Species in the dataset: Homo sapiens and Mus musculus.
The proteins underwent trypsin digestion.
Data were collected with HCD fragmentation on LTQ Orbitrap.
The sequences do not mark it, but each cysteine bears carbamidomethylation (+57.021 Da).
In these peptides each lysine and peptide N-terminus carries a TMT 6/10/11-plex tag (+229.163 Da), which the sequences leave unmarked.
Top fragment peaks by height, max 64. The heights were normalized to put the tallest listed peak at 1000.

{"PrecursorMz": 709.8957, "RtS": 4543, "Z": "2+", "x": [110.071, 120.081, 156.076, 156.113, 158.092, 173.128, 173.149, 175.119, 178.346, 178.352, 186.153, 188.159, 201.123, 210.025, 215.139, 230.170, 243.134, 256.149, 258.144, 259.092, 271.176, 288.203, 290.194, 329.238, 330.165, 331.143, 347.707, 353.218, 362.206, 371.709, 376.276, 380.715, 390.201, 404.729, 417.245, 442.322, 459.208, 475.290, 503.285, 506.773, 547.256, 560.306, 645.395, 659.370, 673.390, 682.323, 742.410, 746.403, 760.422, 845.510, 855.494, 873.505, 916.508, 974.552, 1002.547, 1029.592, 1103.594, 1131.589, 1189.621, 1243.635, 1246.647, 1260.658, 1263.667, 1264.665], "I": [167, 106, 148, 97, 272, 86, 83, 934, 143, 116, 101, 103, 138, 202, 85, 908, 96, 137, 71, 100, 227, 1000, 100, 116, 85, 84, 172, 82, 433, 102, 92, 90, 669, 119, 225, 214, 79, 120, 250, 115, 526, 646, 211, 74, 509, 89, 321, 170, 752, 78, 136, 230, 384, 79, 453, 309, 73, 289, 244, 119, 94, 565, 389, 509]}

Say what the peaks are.
mz,ion
288.203,y2
175.119,y1
230.170,cleaved tag
760.422,b5
390.201,b1
560.306,b3
673.390,b4
1002.547,b7
362.206,a1
916.508,y8
742.410,b5-H2O
1029.592,y9
1131.589,b8
158.092,y1-NH3
503.285,b2
873.505,b6
271.176,y2-NH3
417.245,y3
645.395,a4
746.403,y6
201.123,IS internal
855.494,b6-H2O
475.290,a2
259.092,EE internal
243.134,LE internal
173.128,IS-CO internal
215.139,LE-CO internal
330.165,SLE internal
459.208,SLEE internal
974.552,a7
845.510,a6
659.370,y5
1103.594,a8
258.144,GIS internal

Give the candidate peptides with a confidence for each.
CLGISLEELR
Conf.: very high, 99%

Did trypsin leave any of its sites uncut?
No site was missed.

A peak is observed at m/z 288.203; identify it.
The peak at m/z 288.203 is assigned to y2, which represents the last 2 residues (LR), charge 1+.

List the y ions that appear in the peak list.
y1, y2, y3, y5, y6, y8 and y9.